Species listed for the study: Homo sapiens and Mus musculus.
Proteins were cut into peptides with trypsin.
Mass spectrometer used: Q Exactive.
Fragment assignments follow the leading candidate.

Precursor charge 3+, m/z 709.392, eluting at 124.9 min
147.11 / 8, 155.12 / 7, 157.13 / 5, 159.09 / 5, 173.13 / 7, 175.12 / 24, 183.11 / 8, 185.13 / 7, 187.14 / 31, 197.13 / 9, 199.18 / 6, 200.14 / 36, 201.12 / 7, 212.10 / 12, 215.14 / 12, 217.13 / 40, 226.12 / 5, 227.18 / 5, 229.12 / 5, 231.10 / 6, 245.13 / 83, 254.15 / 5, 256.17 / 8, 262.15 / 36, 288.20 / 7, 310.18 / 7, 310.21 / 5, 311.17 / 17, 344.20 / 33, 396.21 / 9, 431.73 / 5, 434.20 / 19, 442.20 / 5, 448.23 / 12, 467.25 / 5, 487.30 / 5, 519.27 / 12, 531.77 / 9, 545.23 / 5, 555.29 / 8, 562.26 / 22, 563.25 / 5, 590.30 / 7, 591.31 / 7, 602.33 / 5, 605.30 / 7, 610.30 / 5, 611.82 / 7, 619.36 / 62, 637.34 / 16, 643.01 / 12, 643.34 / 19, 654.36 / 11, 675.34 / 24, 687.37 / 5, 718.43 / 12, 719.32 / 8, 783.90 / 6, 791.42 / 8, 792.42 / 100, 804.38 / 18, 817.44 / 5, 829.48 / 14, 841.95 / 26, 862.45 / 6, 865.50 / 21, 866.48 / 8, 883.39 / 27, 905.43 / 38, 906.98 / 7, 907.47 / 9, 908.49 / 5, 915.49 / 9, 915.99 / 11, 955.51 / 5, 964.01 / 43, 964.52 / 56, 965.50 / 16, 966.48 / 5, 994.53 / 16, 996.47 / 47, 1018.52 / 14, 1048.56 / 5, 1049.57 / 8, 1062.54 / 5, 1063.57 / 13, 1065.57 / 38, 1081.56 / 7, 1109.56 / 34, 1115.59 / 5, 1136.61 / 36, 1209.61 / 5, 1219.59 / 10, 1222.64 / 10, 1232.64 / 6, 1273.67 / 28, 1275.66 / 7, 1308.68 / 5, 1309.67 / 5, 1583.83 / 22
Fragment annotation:
175.12  y1
183.11  b2-17
200.14  b2
288.20  y2
310.18  y5^2
311.17  internal VPN
344.20  internal PFV
448.23  internal PNVH
519.27  internal PNVHA
555.29  internal PFVPN
590.30  internal PNVHAA
602.33  y5-17
619.36  y5
637.34  y11^2
643.01  y17^3
643.34  y17^3+i
654.36  internal PFVPNV
718.43  y6
783.90  y14-17^2
792.42  y14^2
841.95  y15^2
865.50  y7
906.98  y16-17^2
915.49  y16^2
915.99  y16^2+i
955.51  y17-17^2
964.01  y17^2
964.52  y17^2+i
994.53  y8
1065.57  y9
1115.59  b11-17
1136.61  y10
1273.67  y11
1583.83  y14
What it could be:
* AKPFVPNVHAAEFVPSFLR: 99%
PTMs: none
Molecular formula: C102H152N26O24
Bond coverage: 13 of 18
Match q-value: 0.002
Stretches of unproven order: A1-K2, P6-V8, P15-F17